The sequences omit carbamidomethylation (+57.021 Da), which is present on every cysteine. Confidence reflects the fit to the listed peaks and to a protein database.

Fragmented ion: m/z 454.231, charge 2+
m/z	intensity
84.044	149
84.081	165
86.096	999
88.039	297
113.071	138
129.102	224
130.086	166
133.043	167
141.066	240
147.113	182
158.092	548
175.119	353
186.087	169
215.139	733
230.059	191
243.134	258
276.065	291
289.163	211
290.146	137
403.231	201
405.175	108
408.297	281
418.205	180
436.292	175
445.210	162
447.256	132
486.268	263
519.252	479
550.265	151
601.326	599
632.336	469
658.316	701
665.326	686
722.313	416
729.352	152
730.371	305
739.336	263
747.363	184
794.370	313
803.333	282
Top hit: LEAM[+15.9949]NSVK (0.99)
Mods: oxidation on M4; Chemical formula: C37H66N10O14S; Matched intensity: 41%; Bond coverage: 4 of 7; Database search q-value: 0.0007; Protein: Plastid-lipid-associated protein 4 (KIW84_015813, A0A9D5BRU3); Position in protein: 128-135; Precursor neutral mass: 906.447 Da; Order not shown by the fragments: A3-M4, N5-V7
Peaks accounted for:
84.044,imm. E-H2O
84.081,imm. K-NH3
86.096,imm. L/I
129.102,y1-H2O
130.086,y1-NH3
147.113,y1
215.139,a2
243.134,b2
447.256,y4
601.326,y6-CH4SO
665.326,y6
730.371,y7-CH4SO
794.370,y7

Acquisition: The material is from Lathyrus oleraceus. Recorded for this sample: material: chloroplast membrane fraction; extract: sucrose gradient membrane fraction, in-gel tryptic digest. Peptides were generated by digestion with trypsin. The experiment used Orbitrap Eclipse as its mass spectrometer.